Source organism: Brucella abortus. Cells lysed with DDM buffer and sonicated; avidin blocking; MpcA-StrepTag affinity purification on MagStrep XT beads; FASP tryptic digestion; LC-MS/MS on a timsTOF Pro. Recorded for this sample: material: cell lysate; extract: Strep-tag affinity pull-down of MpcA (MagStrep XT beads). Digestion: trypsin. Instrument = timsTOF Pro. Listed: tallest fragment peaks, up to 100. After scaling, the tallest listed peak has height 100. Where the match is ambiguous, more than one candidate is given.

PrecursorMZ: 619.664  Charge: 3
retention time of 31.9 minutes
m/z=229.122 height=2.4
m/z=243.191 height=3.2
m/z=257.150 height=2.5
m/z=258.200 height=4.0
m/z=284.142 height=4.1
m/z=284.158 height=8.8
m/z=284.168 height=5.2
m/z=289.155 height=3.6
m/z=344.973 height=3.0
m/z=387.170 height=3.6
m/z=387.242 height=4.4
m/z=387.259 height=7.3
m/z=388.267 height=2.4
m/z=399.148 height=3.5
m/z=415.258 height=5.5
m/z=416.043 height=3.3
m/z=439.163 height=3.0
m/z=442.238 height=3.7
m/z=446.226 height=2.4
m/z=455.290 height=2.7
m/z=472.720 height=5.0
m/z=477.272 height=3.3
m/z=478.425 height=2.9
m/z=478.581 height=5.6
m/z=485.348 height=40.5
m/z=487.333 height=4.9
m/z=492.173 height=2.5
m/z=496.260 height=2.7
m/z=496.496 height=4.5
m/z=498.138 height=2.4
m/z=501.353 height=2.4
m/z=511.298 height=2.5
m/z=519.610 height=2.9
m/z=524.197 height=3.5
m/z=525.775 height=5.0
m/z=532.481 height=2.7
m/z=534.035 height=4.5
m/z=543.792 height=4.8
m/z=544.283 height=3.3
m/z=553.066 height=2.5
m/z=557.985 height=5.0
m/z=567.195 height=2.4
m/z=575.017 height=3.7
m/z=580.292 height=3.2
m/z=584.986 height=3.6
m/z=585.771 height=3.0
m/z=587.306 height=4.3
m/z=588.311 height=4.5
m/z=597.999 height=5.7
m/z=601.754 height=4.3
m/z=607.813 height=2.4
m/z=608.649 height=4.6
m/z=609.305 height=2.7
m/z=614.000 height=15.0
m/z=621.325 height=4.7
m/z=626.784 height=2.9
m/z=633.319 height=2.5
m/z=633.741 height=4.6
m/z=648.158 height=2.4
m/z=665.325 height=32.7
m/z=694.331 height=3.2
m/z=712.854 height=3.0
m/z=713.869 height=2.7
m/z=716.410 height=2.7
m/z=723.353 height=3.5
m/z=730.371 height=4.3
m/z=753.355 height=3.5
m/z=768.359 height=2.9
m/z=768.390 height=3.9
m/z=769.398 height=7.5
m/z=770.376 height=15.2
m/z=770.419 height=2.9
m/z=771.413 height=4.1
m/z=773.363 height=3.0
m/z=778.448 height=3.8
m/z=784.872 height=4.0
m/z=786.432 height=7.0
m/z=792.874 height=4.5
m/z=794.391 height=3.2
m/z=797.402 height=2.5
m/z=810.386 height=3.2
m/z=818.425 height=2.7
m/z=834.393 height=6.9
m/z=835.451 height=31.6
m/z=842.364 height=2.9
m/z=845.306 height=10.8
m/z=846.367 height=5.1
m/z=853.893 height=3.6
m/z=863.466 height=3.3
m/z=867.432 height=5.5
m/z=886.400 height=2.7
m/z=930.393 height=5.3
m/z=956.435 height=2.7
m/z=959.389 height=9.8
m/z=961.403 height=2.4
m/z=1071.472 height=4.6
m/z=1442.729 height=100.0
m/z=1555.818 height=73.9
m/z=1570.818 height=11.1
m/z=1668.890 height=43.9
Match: STLILDQYHADDPLKK (almost certain)
Mods: none; Formula: C83H133N21O27; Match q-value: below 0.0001; Protein match: Ribonucleoside-diphosphate reductase subunit beta (nrdF, Q577C9); Position in protein: 145-160; Taxon: Brucella abortus; Residues the ladder does not order: S1-T2, Y8-H9, A10-D12, P13-K16
Interpreted peaks:
mz,ion
485.348,y4+
786.432,y7+
543.792,y9++
607.813,y10++
665.325,y11++
1442.729,y12+
1555.818,y13+
1668.890,y14+
415.258,b4+
771.413,b7+
769.398,y7-NH3+
712.854,y12-H2O++
284.158,b3-H2O+
387.259,a4+
455.290,internal-LILD